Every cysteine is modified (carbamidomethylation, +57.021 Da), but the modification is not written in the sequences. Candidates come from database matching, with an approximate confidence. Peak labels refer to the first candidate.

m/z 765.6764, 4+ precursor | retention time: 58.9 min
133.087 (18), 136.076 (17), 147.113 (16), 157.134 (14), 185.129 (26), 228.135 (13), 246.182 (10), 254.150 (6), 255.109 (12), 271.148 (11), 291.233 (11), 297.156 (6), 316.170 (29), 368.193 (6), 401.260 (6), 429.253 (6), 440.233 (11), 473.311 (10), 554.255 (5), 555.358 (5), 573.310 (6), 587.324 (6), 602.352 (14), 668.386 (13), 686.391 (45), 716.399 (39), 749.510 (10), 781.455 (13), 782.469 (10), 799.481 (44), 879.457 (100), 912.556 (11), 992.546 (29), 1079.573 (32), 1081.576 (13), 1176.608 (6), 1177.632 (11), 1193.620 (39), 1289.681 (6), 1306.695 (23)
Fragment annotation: y1 +K 147.113 | y2 +V 246.182 | y4 +NL 473.311 | y5 +E 602.352 | y6 +N 716.399 | y7 +Y 879.457 | y7^2+ 440.233 | y8 +L 992.546 | y9 +S 1079.573 | y10 +N 1193.620 | y11 +L 1306.695 | b2 +LA 185.129 | b3 +M 316.170 | b4 +L 429.253 | b6 +TG 587.324 | b7 +V 686.391 | b8 +L 799.481 | b9 +L 912.556 | y10-NH3 1176.608 | y11-NH3 1289.681 | b7-H2O 668.386 | a2 157.134 | a4 401.260 | int. LN 228.135 | imm(Y) 136.076
Putative peptide: LAMLTGVLLANGTLNASILNSLYNENLVK - 0.99
Modified residues: none | Mass error: +0.9 ppm | Protein's organism: Homo sapiens | Stretches of unproven order: L1-A2, T5-G6, A10-I18, N26-L27

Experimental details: Taxonomy: Homo sapiens. The sample was digested using trypsin. Fragmented using HCD.